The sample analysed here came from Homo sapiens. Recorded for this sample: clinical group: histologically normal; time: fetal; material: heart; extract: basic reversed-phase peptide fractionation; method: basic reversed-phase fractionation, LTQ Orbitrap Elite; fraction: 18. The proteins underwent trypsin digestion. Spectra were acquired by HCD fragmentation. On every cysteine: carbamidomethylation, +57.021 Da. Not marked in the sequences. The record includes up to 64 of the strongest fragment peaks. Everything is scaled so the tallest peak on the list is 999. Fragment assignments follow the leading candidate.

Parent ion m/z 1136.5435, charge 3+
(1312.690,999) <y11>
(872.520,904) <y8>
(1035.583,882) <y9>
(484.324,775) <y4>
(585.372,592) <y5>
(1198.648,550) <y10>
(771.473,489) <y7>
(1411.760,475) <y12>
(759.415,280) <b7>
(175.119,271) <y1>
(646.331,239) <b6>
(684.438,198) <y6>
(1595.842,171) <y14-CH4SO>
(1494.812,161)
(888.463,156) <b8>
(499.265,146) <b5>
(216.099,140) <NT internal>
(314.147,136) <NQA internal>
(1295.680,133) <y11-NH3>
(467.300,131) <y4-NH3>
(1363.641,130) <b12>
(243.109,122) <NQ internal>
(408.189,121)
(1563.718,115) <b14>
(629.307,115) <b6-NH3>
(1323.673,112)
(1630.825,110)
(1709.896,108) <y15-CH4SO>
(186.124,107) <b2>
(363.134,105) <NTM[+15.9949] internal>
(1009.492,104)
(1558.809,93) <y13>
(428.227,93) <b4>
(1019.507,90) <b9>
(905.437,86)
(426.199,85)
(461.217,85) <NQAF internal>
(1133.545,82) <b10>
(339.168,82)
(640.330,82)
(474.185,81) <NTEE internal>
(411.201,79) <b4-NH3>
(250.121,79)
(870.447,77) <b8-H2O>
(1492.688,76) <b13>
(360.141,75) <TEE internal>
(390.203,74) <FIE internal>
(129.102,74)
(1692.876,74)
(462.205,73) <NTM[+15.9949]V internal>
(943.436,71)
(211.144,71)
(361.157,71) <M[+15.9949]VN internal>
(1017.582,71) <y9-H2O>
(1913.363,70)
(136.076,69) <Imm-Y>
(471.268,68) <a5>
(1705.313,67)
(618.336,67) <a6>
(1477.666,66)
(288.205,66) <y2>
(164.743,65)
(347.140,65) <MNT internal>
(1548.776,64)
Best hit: GKNQAFIEMNTEEAANTM[+15.9949]VNYYTSVTPVLR (prob. 99%)
Chemical formula: C147H231N39O50S2
Monoisotopic mass: 3406.6173 Da
Mass error: -2.5 ppm
Taxon: Homo sapiens
Precursor neutral mass: 3406.609 Da
Stretches of unproven order: G1-K2, N3-Q4, T11-E12, A15-T17, P27-V28